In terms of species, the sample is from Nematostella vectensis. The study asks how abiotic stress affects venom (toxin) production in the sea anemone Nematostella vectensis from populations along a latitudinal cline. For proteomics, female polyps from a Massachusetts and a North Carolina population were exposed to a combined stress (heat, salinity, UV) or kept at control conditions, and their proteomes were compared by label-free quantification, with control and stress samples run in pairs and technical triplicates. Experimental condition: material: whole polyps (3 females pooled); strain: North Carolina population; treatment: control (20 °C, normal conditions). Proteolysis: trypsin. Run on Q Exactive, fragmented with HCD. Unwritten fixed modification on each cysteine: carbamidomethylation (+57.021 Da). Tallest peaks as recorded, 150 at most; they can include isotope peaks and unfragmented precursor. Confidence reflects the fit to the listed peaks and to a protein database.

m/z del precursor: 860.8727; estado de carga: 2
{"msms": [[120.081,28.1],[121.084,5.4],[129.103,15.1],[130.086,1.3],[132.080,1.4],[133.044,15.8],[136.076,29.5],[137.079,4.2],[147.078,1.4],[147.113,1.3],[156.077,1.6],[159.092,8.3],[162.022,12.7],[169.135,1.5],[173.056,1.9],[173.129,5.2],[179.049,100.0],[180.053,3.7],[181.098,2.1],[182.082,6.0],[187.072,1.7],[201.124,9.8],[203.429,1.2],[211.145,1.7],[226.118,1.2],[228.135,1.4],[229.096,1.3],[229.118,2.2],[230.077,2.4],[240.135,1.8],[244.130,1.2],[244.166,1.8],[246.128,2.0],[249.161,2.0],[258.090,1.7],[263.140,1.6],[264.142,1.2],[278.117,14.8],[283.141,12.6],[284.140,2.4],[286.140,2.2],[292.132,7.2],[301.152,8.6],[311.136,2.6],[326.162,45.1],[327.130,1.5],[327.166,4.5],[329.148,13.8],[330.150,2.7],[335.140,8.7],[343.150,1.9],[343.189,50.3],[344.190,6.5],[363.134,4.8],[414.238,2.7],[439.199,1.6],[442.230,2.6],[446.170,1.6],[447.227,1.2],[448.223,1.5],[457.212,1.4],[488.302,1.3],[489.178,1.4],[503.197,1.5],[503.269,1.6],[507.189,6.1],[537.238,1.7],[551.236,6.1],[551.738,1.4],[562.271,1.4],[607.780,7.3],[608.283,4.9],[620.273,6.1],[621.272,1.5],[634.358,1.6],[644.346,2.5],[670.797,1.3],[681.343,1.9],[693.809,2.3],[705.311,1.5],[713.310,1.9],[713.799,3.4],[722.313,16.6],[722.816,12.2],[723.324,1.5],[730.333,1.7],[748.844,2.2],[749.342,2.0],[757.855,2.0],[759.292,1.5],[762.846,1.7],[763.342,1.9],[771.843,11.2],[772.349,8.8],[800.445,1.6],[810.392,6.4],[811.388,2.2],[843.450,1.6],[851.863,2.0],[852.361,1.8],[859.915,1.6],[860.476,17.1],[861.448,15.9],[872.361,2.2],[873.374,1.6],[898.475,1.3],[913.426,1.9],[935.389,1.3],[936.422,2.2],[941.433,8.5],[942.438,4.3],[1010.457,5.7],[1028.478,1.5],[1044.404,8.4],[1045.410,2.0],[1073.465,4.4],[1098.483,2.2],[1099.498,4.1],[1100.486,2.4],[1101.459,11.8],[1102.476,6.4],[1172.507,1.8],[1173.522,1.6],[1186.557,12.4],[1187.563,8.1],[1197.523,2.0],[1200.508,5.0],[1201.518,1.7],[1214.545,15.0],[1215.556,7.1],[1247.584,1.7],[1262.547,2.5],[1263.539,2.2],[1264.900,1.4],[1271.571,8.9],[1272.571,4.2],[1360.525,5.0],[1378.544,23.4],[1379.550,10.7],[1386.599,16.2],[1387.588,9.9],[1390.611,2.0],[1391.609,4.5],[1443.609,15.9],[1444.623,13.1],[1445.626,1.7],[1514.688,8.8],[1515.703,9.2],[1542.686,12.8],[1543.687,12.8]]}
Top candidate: WRPPGSEMCLGDGVC, near certain
PTMs: only the fixed ones
Theoretical neutral mass: 1719.7167 Da
Error: +8.2 ppm
Matched intensity: 64%
Cleavages seen: 10 of 14
Protein: Sulfatase N-terminal domain-containing protein (NEMVEDRAFT_v1g215719, A7SQ82)
Protein positions: 461-475
Organism: Nematostella vectensis
Labelled peaks:
* 179.05 = y1
* 278.12 = y2
* 335.14 = y3
* 507.19 = y5
* 620.27 = y6
* 1378.54 = y13
* 343.19 = b2
* 681.34 = b6
* 810.39 = b7
* 941.43 = b8
* 1101.46 = b9
* 551.24 = b9++
* 1214.55 = b10
* 607.78 = b10++
* 1271.57 = b11
* 1386.60 = b12
* 693.81 = b12++
* 1443.61 = b13
* 722.31 = b13++
* 1542.69 = b14
* 771.84 = b14++
* 489.18 = y5-H2O
* 1360.53 = y13-H2O
* 326.16 = b2-NH3
* 1197.52 = b10-NH3
* 713.31 = b13-H2O++
* 713.80 = b13-NH3++
* 762.85 = b14-H2O++
* 763.34 = b14-NH3++
* 1073.47 = a9
* 1186.56 = a10
* 1514.69 = a14
* 851.86 = parent-H2O++
* 173.06 = int. GD
* 230.08 = int. GDG
* 286.14 = int. LGD
* 329.15 = int. GDGV
* 446.17 = int. CLGD
* 133.04 = C(cam) immonium
* 159.09 = W immonium
* 180.05 = y1 isotope
* 327.17 = b2-NH3 isotope
* 330.15 = int. GDGV isotope
* 344.19 = b2 isotope
* 551.74 = b9++ isotope
* 608.28 = b10++ isotope
* 621.27 = y6 isotope
* 722.82 = b13++ isotope
* 772.35 = b14++ isotope
* 852.36 = parent-H2O++ isotope
* 942.44 = b8 isotope
* 1187.56 = a10 isotope
* 1215.56 = b10 isotope
* 1272.57 = b11 isotope
* 1379.55 = y13 isotope
* 1444.62 = b13 isotope
* 1445.63 = b13 2nd isotope
* 1515.70 = a14 isotope
* 1543.69 = b14 isotope